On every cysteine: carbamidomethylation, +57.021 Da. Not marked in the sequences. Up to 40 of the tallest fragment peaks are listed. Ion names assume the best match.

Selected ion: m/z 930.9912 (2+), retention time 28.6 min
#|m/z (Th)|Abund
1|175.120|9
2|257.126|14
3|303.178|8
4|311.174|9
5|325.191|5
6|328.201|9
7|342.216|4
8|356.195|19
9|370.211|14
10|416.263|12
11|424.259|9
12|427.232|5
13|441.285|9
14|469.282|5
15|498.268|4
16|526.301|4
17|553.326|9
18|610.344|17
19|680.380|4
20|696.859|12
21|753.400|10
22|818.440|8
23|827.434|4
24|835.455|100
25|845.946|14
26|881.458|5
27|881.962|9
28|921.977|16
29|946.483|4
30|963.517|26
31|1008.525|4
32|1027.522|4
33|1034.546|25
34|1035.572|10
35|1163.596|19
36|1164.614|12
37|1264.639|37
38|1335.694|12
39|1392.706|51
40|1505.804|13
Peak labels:
  175.120 y1+ +R
  303.178 y2+ +Q
  416.263 y3+ +L
  553.326 y4+ +H
  610.344 y5+ +G
  835.455 y7+ +PQ
  963.517 y8+ +Q
  1034.546 y9+ +A
  1163.596 y10+ +E
  1264.639 y11+ +T
  1335.694 y12+ +A
  1392.706 y13+ +G
  696.859 y13++
  1505.804 y14+ +L
  753.400 y14++
  845.946 y17++ +GGA
  881.458 y18++ +A
  356.195 b5+
  469.282 b6+ +L
  526.301 b7+ +G
  827.434 b10+ +ATE
  818.440 y7-NH3+
  946.483 y8-NH3+
  680.380 b9-H2O+
  1008.525 b12-H2O+
  328.201 a5+
  441.285 a6+
  921.977 precursor-H2O++
  257.126 int AGGA
  881.962 y18++ iso1
Rank 1: VAGGALGATEAQPQGHLQR 99%
Theoretical neutral mass: 1859.9602 Da
Intensity explained: 86%

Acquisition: Sample from Homo sapiens. Fragmentation by HCD.